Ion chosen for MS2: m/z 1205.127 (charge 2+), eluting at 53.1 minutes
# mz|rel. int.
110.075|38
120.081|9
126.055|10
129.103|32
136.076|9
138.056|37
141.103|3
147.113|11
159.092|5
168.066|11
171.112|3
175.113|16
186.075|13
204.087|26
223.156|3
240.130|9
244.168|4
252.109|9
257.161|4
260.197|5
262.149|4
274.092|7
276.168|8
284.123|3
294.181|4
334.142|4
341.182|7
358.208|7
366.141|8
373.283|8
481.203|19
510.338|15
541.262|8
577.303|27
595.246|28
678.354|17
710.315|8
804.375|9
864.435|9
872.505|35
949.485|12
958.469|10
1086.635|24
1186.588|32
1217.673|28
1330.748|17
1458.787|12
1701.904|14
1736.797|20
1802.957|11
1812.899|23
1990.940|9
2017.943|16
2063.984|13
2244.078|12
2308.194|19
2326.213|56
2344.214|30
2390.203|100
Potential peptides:
  QKTTM[Oxidation]TNEQLMTISAGFHLLK with an M+1 precursor, probability 99%
Modifications: oxidation on M5 | Chemical formula: C104H174N28O33S2 | Protein match: Serum albumin 2 (EOD39_11471, A0A662YVA5)
Assignments: immonium F 120.081 | y1-H2O+ 129.103 | y1+ 147.113 | b2-NH3+ 240.130 | b2+ 257.161 | y2+ 260.197 | b3-NH3+ 341.182 | b3+ 358.208 | y3+ 373.283 | y4+ 510.338 | y8+ 872.505 | y10+ 1086.635 | y11+ 1217.673 | y12+ 1330.748 | y13+ 1458.787 | y15+ 1701.904 | y16+ 1802.957 | b18-H2O+ 2017.943 | b20-H2O+ 2244.078

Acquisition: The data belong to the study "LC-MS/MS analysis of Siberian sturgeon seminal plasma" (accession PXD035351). organism=Acipenser baerii. Conditions of this sample: material: seminal plasma; treatment: LH-RH injection. Proteins were cut into peptides with trypsin. MS instrument: Orbitrap Exploris 480.